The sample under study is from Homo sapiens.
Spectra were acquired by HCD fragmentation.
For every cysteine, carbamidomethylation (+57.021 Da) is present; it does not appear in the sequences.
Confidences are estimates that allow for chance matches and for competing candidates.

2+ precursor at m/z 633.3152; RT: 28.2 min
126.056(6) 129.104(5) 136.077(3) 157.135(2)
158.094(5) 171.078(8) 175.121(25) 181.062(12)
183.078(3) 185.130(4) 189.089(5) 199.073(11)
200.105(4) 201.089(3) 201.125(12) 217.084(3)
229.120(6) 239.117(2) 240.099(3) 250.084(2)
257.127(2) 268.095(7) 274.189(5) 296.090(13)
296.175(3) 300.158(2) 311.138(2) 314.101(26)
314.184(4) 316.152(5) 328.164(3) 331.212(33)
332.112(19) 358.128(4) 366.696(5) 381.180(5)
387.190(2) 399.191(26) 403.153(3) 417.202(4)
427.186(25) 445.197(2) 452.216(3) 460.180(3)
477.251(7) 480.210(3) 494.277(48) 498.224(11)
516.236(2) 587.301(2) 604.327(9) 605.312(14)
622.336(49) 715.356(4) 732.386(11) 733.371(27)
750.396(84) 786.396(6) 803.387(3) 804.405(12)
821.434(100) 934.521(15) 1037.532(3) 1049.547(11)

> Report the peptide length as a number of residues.
Length: 11 residues.

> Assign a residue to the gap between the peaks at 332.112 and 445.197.
Subtraction gives 113.085, which matches the residue mass of leucine or isoleucine (L/I) (113.084).

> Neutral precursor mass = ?
From (m/z − 1.00728) × 2 we get 1264.616 Da.

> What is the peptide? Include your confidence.
ESDLAQQYGVR
ID confidence: confident

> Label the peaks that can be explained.
175.121  y1
274.189  y2
331.212  y3
494.277  y4
622.336  y5
750.396  y6
821.434  y7
934.521  y8
1049.547  y9
217.084  b2
332.112  b3
445.197  b4
516.236  b5
158.094  y1-NH3
314.184  y3-NH3
477.251  y4-NH3
605.312  y5-NH3
733.371  y6-NH3
804.405  y7-NH3
199.073  b2-H2O
314.101  b3-H2O
427.186  b4-H2O
498.224  b5-H2O
189.089  a2
417.202  a4
157.135  internal-LA-CO
185.130  internal-LA
200.105  internal-AQ
201.125  internal-DL-CO
229.120  internal-DL
257.127  internal-QQ
300.158  internal-DLA
316.152  internal-SDL
328.164  internal-AQQ
387.190  internal-SDLA
136.077  immonium Y

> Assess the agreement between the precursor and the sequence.
From the calculated m/z, 633.3097, an error of +8.7 ppm follows.

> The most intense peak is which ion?
The peak at m/z 821.434 belongs to y7, i.e. the last 7 residues (AQQYGVR), charge 1+.

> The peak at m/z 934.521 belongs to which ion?
Ion y8 is the peak at m/z 934.521: the last 8 residues (LAQQYGVR), charge 1+.

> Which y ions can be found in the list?
y1, y2, y3, y4, y5, y6, y7, y8 and y9.